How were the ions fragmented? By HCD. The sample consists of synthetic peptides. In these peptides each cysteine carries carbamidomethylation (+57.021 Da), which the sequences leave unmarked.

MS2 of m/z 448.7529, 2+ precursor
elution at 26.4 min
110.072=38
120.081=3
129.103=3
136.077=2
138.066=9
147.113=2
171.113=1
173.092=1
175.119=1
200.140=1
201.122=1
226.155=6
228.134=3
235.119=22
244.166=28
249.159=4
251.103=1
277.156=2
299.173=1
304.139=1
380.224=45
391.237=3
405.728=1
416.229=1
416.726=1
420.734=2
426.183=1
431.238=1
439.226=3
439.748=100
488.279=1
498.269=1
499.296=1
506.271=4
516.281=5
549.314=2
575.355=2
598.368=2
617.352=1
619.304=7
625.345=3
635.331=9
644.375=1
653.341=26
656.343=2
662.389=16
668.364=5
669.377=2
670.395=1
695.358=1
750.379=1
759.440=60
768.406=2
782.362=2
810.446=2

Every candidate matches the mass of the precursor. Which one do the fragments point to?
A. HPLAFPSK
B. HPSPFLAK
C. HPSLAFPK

HPSLAFPK, listed as C.

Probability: 99%
Annotated peaks:
439.748,p-H2O++
759.440,y7
380.224,y7++
110.072,imm H
244.166,y2
653.341,b6
235.119,b2
662.389,y6
635.331,b6-H2O
226.155,y2-H2O
516.281,internal PSLAF
506.271,b5
129.103,y1-H2O
625.345,a6
391.237,y3
120.081,imm F
147.113,y1
575.355,y5
644.375,y6-H2O
304.139,b3-H2O
201.122,internal SL